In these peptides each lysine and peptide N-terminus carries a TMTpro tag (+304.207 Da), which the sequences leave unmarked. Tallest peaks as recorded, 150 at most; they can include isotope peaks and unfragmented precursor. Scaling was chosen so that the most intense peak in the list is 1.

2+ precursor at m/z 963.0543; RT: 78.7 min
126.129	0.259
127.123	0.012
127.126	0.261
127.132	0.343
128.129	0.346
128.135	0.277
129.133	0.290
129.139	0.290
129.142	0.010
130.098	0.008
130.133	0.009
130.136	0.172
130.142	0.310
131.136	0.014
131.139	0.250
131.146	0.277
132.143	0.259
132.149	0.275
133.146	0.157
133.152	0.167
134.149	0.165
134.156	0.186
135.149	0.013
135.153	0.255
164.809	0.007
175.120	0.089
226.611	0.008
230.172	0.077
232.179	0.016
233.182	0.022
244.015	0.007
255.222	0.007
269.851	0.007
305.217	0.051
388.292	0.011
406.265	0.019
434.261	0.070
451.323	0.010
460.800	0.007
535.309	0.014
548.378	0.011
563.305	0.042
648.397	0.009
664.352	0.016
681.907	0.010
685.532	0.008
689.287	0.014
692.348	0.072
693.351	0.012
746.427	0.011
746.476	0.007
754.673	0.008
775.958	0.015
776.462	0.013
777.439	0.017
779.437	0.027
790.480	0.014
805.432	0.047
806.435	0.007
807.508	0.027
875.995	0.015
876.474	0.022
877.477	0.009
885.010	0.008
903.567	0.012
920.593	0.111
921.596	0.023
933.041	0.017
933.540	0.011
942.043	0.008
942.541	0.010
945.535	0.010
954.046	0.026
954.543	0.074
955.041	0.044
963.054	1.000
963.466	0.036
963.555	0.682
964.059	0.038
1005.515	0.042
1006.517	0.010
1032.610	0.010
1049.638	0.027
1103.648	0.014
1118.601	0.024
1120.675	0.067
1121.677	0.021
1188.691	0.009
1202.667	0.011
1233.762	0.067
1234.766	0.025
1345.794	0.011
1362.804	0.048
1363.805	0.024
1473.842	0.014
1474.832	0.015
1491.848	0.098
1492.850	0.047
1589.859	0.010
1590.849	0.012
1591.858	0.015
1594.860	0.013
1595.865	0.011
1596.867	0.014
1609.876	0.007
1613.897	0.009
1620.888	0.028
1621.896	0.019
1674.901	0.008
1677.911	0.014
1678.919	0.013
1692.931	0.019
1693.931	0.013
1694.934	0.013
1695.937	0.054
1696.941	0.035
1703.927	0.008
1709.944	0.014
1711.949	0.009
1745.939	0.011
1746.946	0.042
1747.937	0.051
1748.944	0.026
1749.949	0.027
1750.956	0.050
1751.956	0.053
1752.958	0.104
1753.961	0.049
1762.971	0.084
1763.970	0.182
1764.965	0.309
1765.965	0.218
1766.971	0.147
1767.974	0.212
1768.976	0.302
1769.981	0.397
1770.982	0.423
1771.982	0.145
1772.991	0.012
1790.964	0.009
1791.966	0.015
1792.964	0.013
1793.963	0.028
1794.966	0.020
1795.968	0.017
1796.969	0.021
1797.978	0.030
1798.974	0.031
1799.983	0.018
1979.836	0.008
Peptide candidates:
1) EEEIAELKAER (99%)
Modified residues: only the fixed ones; Calculated monoisotopic mass: 1924.0763 Da; Precursor error: +9.2 ppm; Intensity explained: 67%; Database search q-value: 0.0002; Order taken from the database: A9-E10
Peak annotations:
| m/z | ion |
|---|---|
| 126.129 | tag reporter |
| 127.123 | tag reporter |
| 127.126 | tag reporter |
| 127.132 | tag reporter |
| 128.129 | tag reporter |
| 128.135 | tag reporter |
| 129.133 | tag reporter |
| 129.139 | tag reporter |
| 129.142 | tag reporter |
| 130.133 | tag reporter |
| 130.136 | tag reporter |
| 130.142 | tag reporter |
| 131.136 | tag reporter |
| 131.139 | tag reporter |
| 131.146 | tag reporter |
| 132.143 | tag reporter |
| 132.149 | tag reporter |
| 133.146 | tag reporter |
| 133.152 | tag reporter |
| 134.149 | tag reporter |
| 134.156 | tag reporter |
| 135.149 | tag reporter |
| 135.153 | tag reporter |
| 175.120 | y1 |
| 305.217 | tag ion |
| 406.265 | a1 |
| 434.261 | b1 |
| 460.800 | y5(2+) |
| 535.309 | a2 |
| 563.305 | b2 |
| 664.352 | a3 |
| 681.907 | y9(2+) |
| 692.348 | b3 |
| 693.351 | b3 iso1 |
| 746.427 | y10(2+) |
| 746.476 | internal AELK |
| 775.958 | b8(2+) |
| 776.462 | b8(2+) iso1 |
| 777.439 | a4 |
| 790.480 | y4-NH3 |
| 805.432 | b4 |
| 806.435 | b4 iso1 |
| 807.508 | y4 |
| 875.995 | b10(2+) |
| 876.474 | b5 |
| 877.477 | b5 iso1 |
| 903.567 | y5-NH3 |
| 920.593 | y5 |
| 921.596 | y5 iso1 |
| 954.046 | parent-H2O(2+) |
| 954.543 | parent-NH3(2+) |
| 955.041 | parent-NH3(2+) iso1 |
| 963.054 | parent(2+) |
| 963.555 | parent(2+) iso1 |
| 964.059 | parent(2+) iso2 |
| 1005.515 | b6 |
| 1006.517 | b6 iso1 |
| 1032.610 | y6-NH3 |
| 1049.638 | y6 |
| 1103.648 | y7-NH3 |
| 1118.601 | b7 |
| 1120.675 | y7 |
| 1121.677 | y7 iso1 |
| 1233.762 | y8 |
| 1234.766 | y8 iso1 |
| 1362.804 | y9 |
| 1363.805 | y9 iso1 |
| 1473.842 | y10-H2O |
| 1474.832 | y10-NH3 |
| 1491.848 | y10 |
| 1492.850 | y10 iso1 |

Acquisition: The sample under study is from Mus musculus. Conditions of this sample: run type: fraction series; material: neocortex; fraction: basic pH fraction 42. Digestion protease: trypsin. Spectra were acquired by HCD fragmentation; the instrument was Orbitrap Exploris 480.